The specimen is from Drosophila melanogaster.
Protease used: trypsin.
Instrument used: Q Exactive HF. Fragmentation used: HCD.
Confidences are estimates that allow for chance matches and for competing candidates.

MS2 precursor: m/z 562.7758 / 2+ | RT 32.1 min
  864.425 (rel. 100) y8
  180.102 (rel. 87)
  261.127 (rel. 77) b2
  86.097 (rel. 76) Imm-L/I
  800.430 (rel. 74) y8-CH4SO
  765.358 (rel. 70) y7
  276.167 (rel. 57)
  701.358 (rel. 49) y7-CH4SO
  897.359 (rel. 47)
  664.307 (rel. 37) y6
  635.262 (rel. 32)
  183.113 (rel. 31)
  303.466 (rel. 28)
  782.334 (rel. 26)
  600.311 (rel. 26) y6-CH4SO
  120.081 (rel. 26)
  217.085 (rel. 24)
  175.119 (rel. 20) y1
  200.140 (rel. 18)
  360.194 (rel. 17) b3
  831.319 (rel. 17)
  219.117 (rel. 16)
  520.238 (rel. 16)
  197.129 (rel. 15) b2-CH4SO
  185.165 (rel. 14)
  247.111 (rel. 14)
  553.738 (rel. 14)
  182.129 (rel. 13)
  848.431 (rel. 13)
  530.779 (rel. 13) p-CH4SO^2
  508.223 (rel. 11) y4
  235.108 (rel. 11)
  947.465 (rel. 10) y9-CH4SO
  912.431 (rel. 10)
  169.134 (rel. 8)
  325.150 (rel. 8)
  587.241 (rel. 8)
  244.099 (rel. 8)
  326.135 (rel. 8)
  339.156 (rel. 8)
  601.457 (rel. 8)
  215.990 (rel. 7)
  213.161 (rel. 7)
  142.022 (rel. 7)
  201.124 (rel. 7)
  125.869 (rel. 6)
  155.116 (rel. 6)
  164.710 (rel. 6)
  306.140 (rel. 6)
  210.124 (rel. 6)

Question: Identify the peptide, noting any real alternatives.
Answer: IM(ox)VTGVM(ox)ADR, probability 99%
Likely interfering peptide: QVDFDEDTR/2 at m/z 562.75, with y2 276.17, y4 520.24, y5 635.26, y6 782.33, y7 897.36